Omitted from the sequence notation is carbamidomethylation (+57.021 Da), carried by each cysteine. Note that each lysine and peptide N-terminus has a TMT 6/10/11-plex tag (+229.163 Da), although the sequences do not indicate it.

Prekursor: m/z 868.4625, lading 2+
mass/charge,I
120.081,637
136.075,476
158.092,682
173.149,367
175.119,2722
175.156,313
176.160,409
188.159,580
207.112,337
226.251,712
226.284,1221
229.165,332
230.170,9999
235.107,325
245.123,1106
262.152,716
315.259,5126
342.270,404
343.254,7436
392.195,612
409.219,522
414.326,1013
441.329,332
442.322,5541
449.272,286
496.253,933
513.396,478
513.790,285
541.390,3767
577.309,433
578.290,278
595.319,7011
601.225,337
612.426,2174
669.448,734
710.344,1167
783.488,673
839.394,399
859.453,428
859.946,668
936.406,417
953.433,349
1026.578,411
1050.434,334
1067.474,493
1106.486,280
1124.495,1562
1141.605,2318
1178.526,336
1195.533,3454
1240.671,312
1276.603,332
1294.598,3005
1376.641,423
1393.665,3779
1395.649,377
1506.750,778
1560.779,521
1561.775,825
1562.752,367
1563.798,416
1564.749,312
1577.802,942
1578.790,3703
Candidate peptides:
* IVVAGNNEDVSFSR | 99%
PTMs: only the fixed ones
Elemental formula: C72[13C]4H123N20[15N]O25
Theoretical neutral mass: 1734.9104 Da
Error: +0.1 ppm
Intensity explained: 83%
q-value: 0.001
From protein: Mitochondrial fission factor (MFF, Q9GZY8)
Position in protein: 83-96
Observed mass: 1734.910 Da
Order not shown by the fragments: none
Ion assignments: 120.081 = Imm-F, 158.092 = y1-17, 175.119 = y1, 207.112 = internal SF-28, 230.170 = cleaved tag, 235.107 = internal SF, 245.123 = y2-17, 262.152 = y2, 315.259 = a1, 343.254 = b1, 392.195 = y3-17, 409.219 = y3, 414.326 = a2, 442.322 = b2, 496.253 = y4, 513.396 = a3, 541.390 = b3, 577.309 = y5-18, 578.290 = y5-17, 595.319 = y5, 612.426 = b4, 669.448 = b5, 710.344 = y6, 783.488 = b6, 839.394 = y7, 859.453 = p-18^2+, 859.946 = p-17^2+, 936.406 = y8-17, 953.433 = y8, 1026.578 = b8, 1067.474 = y9, 1106.486 = y10-18, 1124.495 = y10, 1141.605 = b9, 1195.533 = y11, 1240.671 = b10, 1294.598 = y12, 1376.641 = y13-17, 1393.665 = y13

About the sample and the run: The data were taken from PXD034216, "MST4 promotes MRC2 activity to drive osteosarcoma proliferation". Biological source: Homo sapiens. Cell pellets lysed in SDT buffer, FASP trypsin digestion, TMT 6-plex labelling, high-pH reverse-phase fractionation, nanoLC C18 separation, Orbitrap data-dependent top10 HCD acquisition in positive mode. Experimental condition: strain: SaOS-2; material: osteosarcoma cells; tmt mix: MST4 overexpression and empty vector control, three replicates each. Protein cleavage by trypsin. Setup: Orbitrap Fusion, HCD.